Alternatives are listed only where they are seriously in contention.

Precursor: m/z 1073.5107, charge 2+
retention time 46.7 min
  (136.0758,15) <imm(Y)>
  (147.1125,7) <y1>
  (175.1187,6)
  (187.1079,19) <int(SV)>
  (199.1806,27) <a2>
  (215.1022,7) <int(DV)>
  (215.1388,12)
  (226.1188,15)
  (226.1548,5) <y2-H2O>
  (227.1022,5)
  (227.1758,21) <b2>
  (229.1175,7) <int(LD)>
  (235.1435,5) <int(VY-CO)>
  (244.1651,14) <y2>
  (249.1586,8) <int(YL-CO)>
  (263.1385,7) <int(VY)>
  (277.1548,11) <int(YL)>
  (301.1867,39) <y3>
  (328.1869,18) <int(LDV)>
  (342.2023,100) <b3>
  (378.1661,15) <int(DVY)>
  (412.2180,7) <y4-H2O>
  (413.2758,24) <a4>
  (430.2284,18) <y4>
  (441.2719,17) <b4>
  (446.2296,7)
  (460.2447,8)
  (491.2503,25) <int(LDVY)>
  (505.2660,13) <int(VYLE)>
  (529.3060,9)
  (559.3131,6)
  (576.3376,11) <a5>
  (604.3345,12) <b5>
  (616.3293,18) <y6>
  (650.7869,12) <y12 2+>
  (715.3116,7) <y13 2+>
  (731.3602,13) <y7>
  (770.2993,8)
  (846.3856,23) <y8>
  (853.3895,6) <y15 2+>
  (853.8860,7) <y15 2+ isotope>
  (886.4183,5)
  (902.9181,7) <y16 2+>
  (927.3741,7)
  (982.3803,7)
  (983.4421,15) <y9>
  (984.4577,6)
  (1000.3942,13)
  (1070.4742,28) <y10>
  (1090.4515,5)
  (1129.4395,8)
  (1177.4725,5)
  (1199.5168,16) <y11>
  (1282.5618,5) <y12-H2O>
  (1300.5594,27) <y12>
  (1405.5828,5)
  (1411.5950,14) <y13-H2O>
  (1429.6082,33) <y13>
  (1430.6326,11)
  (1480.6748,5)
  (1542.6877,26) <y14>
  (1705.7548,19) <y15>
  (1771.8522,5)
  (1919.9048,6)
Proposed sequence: LLDVYLETESHDDSVEGPK
ID confidence: 99%
Explained intensity: 82%; From protein: THO complex subunit 5 (THOC5, Q13769); Order not fixed by the main ion series: S14-V15

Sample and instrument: The sample derives from Homo sapiens. The sample: clinical group: histologically normal; time: adult; material: monocytes; extract: basic reversed-phase peptide fractionation; method: basic reversed-phase fractionation, LTQ Orbitrap Elite; fraction: 08. Precursors were fragmented using HCD.